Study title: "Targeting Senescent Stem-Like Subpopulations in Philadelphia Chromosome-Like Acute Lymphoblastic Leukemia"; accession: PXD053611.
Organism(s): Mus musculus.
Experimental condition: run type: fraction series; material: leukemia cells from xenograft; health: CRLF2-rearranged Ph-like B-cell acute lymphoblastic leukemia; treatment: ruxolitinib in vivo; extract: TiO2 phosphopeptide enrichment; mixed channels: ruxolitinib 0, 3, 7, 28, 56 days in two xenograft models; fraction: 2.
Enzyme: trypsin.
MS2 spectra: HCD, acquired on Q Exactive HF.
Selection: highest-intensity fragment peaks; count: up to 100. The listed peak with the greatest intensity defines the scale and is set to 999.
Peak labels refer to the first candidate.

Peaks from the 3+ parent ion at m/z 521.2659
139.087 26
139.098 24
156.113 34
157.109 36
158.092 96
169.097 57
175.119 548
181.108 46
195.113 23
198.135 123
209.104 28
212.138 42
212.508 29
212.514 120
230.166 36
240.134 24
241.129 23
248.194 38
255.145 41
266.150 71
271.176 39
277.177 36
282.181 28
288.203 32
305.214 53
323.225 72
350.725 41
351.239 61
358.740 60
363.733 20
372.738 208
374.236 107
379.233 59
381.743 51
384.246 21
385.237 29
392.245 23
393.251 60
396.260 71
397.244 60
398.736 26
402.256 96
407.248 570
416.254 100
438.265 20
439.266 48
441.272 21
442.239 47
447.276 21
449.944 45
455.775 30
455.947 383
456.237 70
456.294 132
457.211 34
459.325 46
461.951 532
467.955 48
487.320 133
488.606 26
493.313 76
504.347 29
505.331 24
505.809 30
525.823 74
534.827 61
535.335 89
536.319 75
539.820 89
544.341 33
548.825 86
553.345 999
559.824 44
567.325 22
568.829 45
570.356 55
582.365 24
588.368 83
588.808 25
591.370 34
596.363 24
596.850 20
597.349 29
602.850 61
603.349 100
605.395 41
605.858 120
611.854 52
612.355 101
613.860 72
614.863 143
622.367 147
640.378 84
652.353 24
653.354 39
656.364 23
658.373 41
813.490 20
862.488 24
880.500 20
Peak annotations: y1-H2O 157.11; y1-NH3 158.09; y1 175.12; int(PPA) 266.15; y2-NH3 271.18; y5++ 277.18; int(PAI) 282.18; y2 288.20; whole tag 305.21; b4-H3PO4++ 372.74; int(PPAI) 379.23; b1 392.25; y4-NH3 439.27; b5-H3PO4++ 456.24; y4 456.29; b2-H2O 487.32; prec-H3PO4+++ 488.61; b2 505.33; y5-NH3 536.32; y5 553.35; b3-H3PO4 588.37; b8-H3PO4++ 588.81; y6-H3PO4 622.37
Top hit: (+304.21)-SLT(+79.97)RS(+79.97)PPAIR
Probability: 0.90
Runners-up: (+304.21)-S(+79.97)LTRS(+79.97)PPAIR (0.10)
The fragments leave the site open.
Modifications: a TMTpro tag on the N-terminus, phosphorylation on T3 and phosphorylation on S5; Calculated mass: 1560.7751 Da; Explained intensity: 36%; Bond coverage: 6 of 9; Protein: Serine/arginine repetitive matrix protein 2 (Srrm2, Q8BTI8); Protein positions: 2019-2028; Species: Mus musculus; Observed mass: 1560.776 Da; Stretches of unproven order: T3-S5, P7-A8